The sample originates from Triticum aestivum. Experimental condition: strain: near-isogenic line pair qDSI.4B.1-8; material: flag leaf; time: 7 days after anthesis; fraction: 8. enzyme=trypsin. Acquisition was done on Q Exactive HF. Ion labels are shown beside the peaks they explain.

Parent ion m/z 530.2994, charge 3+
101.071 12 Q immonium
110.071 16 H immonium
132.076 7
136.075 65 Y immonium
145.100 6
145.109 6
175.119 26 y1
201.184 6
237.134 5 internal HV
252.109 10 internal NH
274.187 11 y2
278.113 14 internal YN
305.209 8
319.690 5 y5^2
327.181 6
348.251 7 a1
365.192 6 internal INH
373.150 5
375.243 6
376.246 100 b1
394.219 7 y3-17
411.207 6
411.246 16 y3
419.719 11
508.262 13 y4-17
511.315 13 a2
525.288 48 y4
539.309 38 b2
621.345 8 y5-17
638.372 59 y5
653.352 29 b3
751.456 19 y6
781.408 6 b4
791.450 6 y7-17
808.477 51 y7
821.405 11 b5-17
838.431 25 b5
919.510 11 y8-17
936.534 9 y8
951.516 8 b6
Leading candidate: [iTRAQ8plex]-AYNQGLINHVR
Certainty: confident, 99%
Could also be: none close
Modifications: an iTRAQ 8-plex tag on the N-terminus | Chemical formula: C63[13C]7H113N22[15N]O19 | Calculated mass: 1587.8788 Da | Error: -1.5 ppm | Explained intensity: 91% | Precursor neutral mass: 1587.876 Da | Order not shown by the fragments: none